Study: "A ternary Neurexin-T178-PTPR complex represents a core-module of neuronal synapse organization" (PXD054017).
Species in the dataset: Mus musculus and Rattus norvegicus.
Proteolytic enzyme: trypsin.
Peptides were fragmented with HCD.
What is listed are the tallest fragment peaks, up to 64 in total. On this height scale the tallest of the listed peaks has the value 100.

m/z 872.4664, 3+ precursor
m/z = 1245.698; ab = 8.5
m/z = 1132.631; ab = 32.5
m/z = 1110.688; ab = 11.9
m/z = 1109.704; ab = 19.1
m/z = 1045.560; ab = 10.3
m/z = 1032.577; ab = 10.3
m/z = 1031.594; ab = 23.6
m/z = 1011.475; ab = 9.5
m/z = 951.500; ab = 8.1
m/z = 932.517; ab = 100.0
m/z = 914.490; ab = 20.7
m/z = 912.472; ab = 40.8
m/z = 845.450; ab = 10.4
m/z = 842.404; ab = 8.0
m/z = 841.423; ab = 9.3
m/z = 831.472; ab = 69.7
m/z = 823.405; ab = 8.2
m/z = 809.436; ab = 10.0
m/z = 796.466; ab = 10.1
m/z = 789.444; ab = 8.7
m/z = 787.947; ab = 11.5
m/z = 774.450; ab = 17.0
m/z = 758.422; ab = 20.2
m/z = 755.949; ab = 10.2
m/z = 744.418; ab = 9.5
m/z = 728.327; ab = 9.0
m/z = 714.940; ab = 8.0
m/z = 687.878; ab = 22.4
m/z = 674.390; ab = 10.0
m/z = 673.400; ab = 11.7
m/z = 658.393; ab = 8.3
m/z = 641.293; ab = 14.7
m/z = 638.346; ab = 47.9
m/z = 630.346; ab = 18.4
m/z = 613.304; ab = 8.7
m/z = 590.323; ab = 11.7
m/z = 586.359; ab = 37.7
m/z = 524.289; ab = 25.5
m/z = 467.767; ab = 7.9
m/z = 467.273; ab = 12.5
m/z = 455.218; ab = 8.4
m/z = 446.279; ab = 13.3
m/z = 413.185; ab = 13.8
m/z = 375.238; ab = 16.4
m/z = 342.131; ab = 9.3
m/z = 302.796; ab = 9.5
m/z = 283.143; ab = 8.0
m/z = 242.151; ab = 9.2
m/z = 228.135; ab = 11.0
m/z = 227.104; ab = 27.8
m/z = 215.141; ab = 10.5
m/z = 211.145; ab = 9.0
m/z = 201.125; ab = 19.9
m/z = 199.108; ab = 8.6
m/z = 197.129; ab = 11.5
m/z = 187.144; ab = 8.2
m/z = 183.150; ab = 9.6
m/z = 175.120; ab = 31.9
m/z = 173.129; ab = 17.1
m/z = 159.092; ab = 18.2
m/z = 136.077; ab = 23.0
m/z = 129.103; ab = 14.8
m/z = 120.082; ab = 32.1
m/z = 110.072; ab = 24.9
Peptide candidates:
#1 IDPEWSINSGGTLLTVTGTNLATVR | almost certain, 99%
Calculated monoisotopic mass: 2614.3602 Da | Explained intensity: 42% | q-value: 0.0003 | Neutral mass: 2614.377 Da
What each peak is: 175.12 is y1, 375.24 is y3, 446.28 is y4, 673.40 is y6, 774.45 is y7, 831.47 is y8, 932.52 is y9, 1031.59 is y10, 1132.63 is y11, 1245.70 is y12, 455.22 is b4, 641.29 is b5, 728.33 is b6, 841.42 is b7, 914.49 is y9-18, 823.41 is b7-18, 201.13 is a2, 613.30 is a5, 342.13 is int(DPE), 413.19 is int(PEW), 159.09 is immonium W